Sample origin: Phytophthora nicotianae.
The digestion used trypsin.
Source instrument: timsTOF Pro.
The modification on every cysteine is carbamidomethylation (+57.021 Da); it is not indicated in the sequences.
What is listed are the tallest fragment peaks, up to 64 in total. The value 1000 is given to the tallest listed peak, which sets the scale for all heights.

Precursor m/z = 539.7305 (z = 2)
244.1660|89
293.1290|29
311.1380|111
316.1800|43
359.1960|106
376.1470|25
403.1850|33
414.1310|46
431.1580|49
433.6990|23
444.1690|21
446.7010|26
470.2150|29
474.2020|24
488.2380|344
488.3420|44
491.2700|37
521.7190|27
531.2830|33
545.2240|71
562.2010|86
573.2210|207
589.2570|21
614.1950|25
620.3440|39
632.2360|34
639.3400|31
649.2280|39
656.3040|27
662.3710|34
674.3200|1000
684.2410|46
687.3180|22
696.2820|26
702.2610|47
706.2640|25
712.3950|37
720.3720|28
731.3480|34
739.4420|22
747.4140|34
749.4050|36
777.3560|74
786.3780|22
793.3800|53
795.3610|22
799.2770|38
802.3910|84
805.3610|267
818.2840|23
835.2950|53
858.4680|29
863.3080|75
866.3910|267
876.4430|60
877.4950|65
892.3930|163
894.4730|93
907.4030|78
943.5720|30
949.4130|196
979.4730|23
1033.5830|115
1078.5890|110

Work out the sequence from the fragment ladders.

The precursor m/z of 539.7305 at charge 2+ translates to a neutral mass of 1077.446 Da.

The y series is read from the C-terminus and starts from water plus a proton (19.018):
y2 244.1660: +225.1482 = a gap that could be K + P
y3 359.1960: +115.0300 = D
y4 488.2380: +129.0420 = E
y5 674.3200: +186.0820 = W
y6 805.3610: +131.0410 = M
y7 892.3930: +87.0320 = S
y8 949.4130: +57.0200 = G
Taking the last y ion from MH+ leaves 129.04 = E

From these steps alone: EGSMWED{225.1482}.

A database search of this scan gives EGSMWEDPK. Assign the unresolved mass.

225.1482 = PK (calculated 225.148)
Whole peptide: calculated 1077.444 Da, measured 1077.446.

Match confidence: high, 99%
Annotated peaks: y2 244.17 | y3 359.20 | y6++ 403.19 | internal-WED 431.16 | y7++ 446.70 | y4 488.24 | internal-MWED 562.20 | b5-H2O 573.22 | y5-H2O 656.30 | y5 674.32 | b6-H2O 702.26 | y6 805.36 | b7 835.30 | y7 892.39 | y8 949.41